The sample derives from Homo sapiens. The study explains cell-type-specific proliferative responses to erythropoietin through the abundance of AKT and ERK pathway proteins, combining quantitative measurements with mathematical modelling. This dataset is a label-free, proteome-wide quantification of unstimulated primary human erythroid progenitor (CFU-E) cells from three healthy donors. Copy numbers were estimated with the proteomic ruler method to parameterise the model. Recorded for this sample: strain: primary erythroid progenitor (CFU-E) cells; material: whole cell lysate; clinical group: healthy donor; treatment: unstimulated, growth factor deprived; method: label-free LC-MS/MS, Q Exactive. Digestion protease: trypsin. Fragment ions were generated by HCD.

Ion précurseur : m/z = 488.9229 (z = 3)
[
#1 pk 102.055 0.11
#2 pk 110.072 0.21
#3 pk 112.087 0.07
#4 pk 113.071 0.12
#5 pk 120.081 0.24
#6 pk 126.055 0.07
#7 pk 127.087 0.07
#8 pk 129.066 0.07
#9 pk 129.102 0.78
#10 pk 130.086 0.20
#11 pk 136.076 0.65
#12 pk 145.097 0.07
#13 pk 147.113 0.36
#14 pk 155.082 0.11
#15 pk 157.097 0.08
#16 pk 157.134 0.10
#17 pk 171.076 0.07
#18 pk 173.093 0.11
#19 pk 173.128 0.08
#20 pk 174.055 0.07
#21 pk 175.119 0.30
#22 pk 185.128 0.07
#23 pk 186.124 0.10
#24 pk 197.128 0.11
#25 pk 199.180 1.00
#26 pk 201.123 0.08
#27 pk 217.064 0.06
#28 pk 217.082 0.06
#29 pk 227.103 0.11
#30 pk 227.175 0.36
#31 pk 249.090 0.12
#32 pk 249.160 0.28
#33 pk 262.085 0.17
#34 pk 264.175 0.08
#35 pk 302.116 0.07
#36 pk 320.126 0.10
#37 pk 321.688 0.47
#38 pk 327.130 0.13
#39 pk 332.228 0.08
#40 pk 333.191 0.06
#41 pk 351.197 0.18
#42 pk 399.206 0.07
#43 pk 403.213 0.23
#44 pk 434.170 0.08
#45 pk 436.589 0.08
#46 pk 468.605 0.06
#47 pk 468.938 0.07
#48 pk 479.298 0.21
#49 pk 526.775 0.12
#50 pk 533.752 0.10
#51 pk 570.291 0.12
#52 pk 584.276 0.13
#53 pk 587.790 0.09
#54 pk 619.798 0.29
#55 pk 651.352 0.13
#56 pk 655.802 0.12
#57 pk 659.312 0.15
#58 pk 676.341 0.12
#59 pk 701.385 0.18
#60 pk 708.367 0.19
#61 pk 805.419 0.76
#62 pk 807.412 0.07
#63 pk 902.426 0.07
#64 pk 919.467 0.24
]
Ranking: {"ILATM[Oxidation]NPGGDFGKK": "confident, 99%"}
Modified residues: oxidation on M5
Elemental formula: C64H105N17O20S
Bonds covered: 11 of 13
Protein's organism: Homo sapiens
Ions assigned: 120.08 (imm. F), 127.09 (int. PG-CO), 129.10 (y1-H2O), 130.09 (y1-NH3), 145.10 (int. AT-CO), 147.11 (y1), 155.08 (int. PG), 157.13 (int. LA-CO), 173.09 (int. AT), 185.13 (int. LA), 186.12 (int. GK), 199.18 (a2), 227.18 (b2), 249.09 (int. TM[Oxidation]), 262.09 (int. M[Oxidation]N), 302.12 (int. ATM[Oxidation]-H2O), 320.13 (int. ATM[Oxidation]), 327.13 (int. PGGD), 332.23 (y3), 333.19 (int. FGK), 403.21 (y8++), 434.17 (int. ATM[Oxidation]N), 479.30 (y4), 533.75 (y10++), 584.28 (y11++), 619.80 (y12++), 651.35 (y6), 676.34 (y13++), 708.37 (y7), 805.42 (y8), 919.47 (y9)